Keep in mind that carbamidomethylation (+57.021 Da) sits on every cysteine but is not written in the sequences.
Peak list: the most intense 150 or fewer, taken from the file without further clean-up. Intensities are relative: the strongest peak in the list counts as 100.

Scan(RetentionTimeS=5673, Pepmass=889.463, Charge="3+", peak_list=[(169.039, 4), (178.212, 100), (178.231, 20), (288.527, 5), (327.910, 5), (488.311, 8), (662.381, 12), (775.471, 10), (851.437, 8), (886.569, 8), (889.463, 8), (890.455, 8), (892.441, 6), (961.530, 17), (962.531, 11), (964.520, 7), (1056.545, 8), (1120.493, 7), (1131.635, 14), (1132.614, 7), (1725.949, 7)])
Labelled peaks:
  662.381 y6
  775.471 y7 +L
  961.530 y9 +DA
  1131.635 y11 +GL
  851.437 b6
  964.520 b7 +I
  889.463 parent+++
  962.531 y9 13C
Putative IDs:
1. (-17.03)-QQQQK(+114.04)IIQEQDAGLDALSSIISR: very likely
Mods: cyclisation to pyroglutamate on the N-terminus and a diglycine remnant of ubiquitin on K5; Calculated monoisotopic mass: 2665.3671 Da; Bonds covered: 6 of 22; Observed mass: 2665.367 Da

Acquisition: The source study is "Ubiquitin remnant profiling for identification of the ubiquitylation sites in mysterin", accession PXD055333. The sample was taken from Homo sapiens. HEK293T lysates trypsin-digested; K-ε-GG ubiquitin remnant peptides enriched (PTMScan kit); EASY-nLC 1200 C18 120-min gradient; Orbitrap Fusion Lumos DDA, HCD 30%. Sample details: strain: HEK293T; material: cells; genotype: mysterin RZ finger mutant (H4509A) overexpression; extract: K-ε-GG ubiquitin remnant peptide enrichment. Proteins were digested with trypsin. Fragment spectra were generated by HCD and measured on Orbitrap Fusion Lumos.